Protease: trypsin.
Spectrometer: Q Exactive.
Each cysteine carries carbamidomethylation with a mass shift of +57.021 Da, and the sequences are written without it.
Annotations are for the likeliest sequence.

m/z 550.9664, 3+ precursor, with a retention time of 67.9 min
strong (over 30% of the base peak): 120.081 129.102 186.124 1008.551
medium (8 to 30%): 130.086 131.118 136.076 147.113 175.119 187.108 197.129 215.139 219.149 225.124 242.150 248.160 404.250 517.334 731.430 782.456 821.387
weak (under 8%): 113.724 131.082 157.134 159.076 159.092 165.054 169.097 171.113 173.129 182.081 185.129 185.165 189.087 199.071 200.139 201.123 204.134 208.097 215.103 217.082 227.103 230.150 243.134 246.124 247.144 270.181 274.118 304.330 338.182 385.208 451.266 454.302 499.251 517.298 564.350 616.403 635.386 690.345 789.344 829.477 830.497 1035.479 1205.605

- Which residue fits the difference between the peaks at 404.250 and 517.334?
  Observed difference: 113.084. Matching residue: leucine or isoleucine (L/I). Residue mass: 113.084.

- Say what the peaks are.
  immonium F (120.081); y1-H2O (129.102); y1-NH3 (130.086); y1 (147.113); a2 (219.149); y2-H2O (230.150); b2 (247.144); y2 (248.160); int VIG (270.181); int DVIG (385.208); y4 (404.250); y5 (517.334); y6 (616.403); b6 (690.345); y7 (731.430); b7 (821.387); y8 (830.497); b9 (1035.479); y11 (1205.605)

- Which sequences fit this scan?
  VFAKDEMVDVIGVTK [99%]

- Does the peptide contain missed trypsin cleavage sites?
  The enzyme failed to cut after K4, giving a count of 1.

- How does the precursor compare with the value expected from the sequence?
  m/z (calc) = 550.9639; error = +4.6 ppm.